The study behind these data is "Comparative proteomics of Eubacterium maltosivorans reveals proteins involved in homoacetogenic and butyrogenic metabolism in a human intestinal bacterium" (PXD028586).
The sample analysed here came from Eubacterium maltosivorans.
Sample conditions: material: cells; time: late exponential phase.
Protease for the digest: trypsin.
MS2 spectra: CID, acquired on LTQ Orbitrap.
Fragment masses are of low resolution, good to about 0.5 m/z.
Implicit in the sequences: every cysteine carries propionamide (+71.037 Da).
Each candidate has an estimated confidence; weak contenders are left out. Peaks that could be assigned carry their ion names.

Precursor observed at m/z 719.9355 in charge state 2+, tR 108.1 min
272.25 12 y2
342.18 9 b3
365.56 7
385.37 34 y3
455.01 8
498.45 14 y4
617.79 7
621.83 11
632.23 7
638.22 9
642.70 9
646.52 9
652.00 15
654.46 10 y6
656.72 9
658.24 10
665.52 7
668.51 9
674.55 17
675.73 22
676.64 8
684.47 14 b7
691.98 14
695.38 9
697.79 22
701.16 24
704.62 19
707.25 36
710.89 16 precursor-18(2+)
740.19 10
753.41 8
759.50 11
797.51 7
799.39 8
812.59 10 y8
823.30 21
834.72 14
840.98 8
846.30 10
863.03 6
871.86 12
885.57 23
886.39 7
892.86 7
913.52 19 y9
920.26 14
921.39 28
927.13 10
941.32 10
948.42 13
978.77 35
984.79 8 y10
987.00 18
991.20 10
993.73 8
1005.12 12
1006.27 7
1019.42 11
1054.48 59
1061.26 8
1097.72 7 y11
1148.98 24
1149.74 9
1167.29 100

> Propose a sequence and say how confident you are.
#1 ILDIATGTGVLIPR: high

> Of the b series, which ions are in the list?
b3 and b7.

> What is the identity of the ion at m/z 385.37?
Ion: y3. m/z: 385.37. Corresponds to the last 3 residues (IPR), charge 1+.

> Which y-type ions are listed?
y2, y3, y4, y6, y8, y9, y10 and y11.